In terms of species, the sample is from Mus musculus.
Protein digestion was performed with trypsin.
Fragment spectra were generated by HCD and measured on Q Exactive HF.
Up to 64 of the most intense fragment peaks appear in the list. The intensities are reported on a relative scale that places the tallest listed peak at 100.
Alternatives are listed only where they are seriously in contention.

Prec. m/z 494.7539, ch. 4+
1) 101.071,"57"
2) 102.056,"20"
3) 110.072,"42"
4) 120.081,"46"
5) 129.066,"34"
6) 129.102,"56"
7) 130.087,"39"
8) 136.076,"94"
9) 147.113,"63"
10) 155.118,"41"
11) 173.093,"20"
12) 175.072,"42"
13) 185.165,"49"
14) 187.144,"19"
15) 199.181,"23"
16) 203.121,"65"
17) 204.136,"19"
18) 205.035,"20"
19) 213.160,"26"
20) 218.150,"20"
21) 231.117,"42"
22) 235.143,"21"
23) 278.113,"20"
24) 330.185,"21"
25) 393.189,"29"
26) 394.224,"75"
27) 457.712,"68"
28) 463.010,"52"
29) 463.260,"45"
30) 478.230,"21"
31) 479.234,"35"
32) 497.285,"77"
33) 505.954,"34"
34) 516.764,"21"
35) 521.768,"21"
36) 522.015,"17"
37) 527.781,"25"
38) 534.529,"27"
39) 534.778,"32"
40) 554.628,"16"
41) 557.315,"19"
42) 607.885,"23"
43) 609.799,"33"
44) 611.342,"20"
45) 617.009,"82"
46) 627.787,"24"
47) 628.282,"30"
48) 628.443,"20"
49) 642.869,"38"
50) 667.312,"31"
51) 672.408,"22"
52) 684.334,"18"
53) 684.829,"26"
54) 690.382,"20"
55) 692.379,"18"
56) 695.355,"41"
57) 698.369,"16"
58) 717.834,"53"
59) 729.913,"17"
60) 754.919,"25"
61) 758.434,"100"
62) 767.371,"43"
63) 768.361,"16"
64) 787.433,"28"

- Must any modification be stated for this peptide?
  No.

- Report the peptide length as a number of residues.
  It contains 17 residues.

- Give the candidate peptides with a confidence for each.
  VMVIVTDGESHDNYRLK
How sure: firm

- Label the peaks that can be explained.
  y1 147.113
y8++ 516.764
y10++ 609.799
y11++ 667.312
y12++ 717.834
y13++ 767.371
b2 231.117
b3 330.185
y1-H2O 129.102
y1-NH3 130.087
a2 203.121
imm(E) 102.056
imm(H) 110.072
imm(Y) 136.076

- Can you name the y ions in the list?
  y1, y8, y10, y11, y12 and y13.

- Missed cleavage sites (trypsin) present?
  Cleavage did not occur after R15; the total is 1.

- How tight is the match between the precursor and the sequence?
  The mass error is +1.6 ppm, as the calculated m/z is 494.7531.

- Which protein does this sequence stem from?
  Integrin alpha-1 (Itga1, Q3V3R4), residues 275 to 291.